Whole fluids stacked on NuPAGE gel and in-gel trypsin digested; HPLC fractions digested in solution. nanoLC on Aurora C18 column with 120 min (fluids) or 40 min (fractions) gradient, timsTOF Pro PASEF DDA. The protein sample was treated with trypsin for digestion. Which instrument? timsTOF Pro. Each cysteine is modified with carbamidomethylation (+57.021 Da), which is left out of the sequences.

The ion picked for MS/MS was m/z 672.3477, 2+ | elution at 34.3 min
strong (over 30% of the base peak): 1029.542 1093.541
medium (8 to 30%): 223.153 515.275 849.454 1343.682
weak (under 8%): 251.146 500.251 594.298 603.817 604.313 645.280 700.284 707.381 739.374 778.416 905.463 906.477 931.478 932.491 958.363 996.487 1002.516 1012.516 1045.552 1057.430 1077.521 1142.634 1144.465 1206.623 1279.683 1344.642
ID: HIPM[+15.9949]AALQSGFR (very strong)
Modified residues: oxidation on M4 | Chemical formula: C59H94N18O16S | Share of listed intensity explained: 84% | Bond coverage: 7 of 11 | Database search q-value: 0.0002 | From protein: Vitellogenin-like (LOC113039913, A0A6P6J7D4) | Location: 1272-1283 | Measured neutral mass: 1342.681 Da | Stretches of unproven order: Q8-R12
Fragment assignments:
223.153  a2
251.146  b2
500.251  internal PM[+15.9949]AAL
594.298  y5
603.817  y11^2+
707.381  y6
778.416  y7
849.454  y8
932.491  y9-CH4SO
996.487  y9
1029.542  y10-CH4SO
1093.541  y10
1206.623  y11
1343.682  prec